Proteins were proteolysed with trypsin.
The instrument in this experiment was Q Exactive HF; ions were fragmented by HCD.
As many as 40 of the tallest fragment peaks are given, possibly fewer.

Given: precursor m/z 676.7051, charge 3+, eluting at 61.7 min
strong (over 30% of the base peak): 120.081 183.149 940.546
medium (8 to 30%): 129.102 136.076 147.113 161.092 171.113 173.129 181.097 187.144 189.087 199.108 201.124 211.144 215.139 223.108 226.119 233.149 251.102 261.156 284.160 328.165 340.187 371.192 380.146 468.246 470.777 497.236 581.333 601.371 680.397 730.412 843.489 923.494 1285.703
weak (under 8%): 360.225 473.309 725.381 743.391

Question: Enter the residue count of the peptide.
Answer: It has 19 residues.

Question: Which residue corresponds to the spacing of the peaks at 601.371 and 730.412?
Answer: Observed difference: 129.041. Matching residue: glutamate (E). Residue mass: 129.043.

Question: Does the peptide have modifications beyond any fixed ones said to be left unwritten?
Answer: No, there is none to report.

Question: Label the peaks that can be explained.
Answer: [(147.113, "y1"), (261.156, "y2"), (360.225, "y3"), (473.309, "y4"), (601.371, "y5"), (730.412, "y6"), (843.489, "y7"), (940.546, "y8"), (470.777, "y8^2+"), (1285.703, "y11"), (189.087, "b2"), (743.391, "b8"), (129.102, "y1-H2O"), (284.160, "b3-H2O"), (371.192, "b4-H2O"), (725.381, "b8-H2O"), (161.092, "a2"), (171.113, "internal-PT-CO"), (173.129, "internal-SL-CO"), (181.097, "internal-PT-H2O"), (183.149, "internal-PL-CO"), (199.108, "internal-PT"), (201.124, "internal-SL"), (211.144, "internal-PL"), (340.187, "internal-PLE"), (468.246, "internal-PLEQ"), (581.333, "internal-PLEQL"), (680.397, "internal-PLEQLV"), (120.081, "immonium F")]

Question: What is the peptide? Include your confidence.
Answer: TSLSSGPLPTFPLEQLVNK
Confidence: 99%
Alternatives: -

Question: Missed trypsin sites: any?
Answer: Missed cleavages: none.

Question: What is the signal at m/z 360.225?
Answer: m/z 360.225 corresponds to y3, i.e. the last 3 residues (VNK), charge 1+.

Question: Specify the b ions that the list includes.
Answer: b2 and b8.